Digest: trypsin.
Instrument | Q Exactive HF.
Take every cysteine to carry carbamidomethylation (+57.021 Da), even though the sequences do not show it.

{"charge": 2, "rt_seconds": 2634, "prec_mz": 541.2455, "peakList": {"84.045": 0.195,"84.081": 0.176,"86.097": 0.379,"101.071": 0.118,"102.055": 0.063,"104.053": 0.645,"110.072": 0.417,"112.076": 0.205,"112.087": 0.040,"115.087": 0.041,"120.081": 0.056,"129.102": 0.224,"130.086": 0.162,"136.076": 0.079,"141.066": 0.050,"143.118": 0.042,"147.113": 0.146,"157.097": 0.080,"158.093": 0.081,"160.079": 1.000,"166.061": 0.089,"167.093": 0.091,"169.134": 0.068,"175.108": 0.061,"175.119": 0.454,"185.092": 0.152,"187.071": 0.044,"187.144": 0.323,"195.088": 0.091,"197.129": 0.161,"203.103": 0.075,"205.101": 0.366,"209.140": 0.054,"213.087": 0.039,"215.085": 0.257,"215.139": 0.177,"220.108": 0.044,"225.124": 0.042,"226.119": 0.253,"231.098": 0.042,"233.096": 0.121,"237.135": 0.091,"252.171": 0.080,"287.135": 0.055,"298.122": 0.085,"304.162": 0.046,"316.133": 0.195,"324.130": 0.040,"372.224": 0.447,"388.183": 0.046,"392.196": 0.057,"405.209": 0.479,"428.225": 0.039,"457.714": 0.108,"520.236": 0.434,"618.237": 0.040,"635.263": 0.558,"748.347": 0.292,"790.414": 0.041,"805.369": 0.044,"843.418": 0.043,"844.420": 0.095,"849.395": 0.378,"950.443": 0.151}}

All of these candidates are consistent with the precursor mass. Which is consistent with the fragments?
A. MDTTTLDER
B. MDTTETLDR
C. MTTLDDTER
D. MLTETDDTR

Answer: C

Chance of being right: 99%
Assignments: 175.12 y1, 304.16 y2, 405.21 y3, 520.24 y4, 635.26 y5, 748.35 y6, 849.40 y7, 950.44 y8, 233.10 b2, 158.09 y1-17, 287.14 y2-17, 388.18 y3-17, 618.24 y5-17, 215.09 b2-18, 316.13 b3-18, 205.10 a2, 175.11 internal-TT-28, 185.09 internal-TT-18, 187.14 internal-TL-28, 197.13 internal-TL-18, 203.10 internal-TT, 213.09 internal-TE-18, 215.14 internal-TL, 231.10 internal-TE, 84.05 imm(E-18), 86.10 imm(L/I), 102.06 imm(E), 104.05 imm(M), 112.09 imm(R-17)